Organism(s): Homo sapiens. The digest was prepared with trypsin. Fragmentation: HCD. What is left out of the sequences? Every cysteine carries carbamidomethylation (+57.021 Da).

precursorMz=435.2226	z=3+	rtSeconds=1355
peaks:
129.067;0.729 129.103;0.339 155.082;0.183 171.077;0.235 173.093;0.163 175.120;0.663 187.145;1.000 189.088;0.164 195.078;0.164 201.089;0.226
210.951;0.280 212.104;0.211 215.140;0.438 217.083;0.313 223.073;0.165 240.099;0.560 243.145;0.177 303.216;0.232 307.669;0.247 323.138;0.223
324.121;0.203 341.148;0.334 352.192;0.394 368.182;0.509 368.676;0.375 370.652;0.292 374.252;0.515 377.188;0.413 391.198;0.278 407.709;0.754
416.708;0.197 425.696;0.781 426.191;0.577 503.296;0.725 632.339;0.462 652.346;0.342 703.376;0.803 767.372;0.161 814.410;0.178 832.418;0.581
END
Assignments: 175.12 [y1 +R], 303.22 [y2 +K], 374.25 [y3 +A], 503.30 [y4 +E], 632.34 [y5 +E], 703.38 [y6 +A], 352.19 [y6++], 832.42 [y7 +E], 243.15 [y4-H2O++], 307.67 [y5-H2O++], 814.41 [y7-H2O], 407.71 [y7-H2O++], 240.10 [b2-H2O], 341.15 [b3-H2O], 173.09 [int EA-CO], 187.15 [int TL-CO], 201.09 [int EA], 215.14 [int TL]
Top hit: Q[Deamidated]QTLEAEEAKR
Est. probability: 0.75
Other candidates: QQ[Deamidated]TLEAEEAKR [0.20]
Species: Homo sapiens